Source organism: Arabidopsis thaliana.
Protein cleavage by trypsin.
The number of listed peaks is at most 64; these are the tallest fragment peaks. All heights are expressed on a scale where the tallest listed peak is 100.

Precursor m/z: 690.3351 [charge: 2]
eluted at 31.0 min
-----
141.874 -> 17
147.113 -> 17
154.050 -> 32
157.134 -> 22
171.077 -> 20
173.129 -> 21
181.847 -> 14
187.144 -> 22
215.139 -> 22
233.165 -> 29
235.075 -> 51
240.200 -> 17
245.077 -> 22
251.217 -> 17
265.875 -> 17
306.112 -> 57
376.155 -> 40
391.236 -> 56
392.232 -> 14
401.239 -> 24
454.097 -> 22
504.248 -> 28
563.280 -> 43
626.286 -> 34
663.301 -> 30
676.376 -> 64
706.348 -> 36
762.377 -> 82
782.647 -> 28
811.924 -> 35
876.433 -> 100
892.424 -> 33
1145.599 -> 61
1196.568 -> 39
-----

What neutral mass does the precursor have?
A neutral mass of 1378.656 Da follows from (m/z − 1.00728) × 2.

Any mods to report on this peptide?
Yes, oxidation on M2.

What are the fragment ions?
147.113 (y1), 391.236 (y3), 563.280 (y5), 762.377 (y7), 1145.599 (y11), 235.075 (b2), 306.112 (b3), 171.077 (b2-CH4SO)

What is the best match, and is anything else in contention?
SM[Oxidation]AAQLAQGDPFK - 99%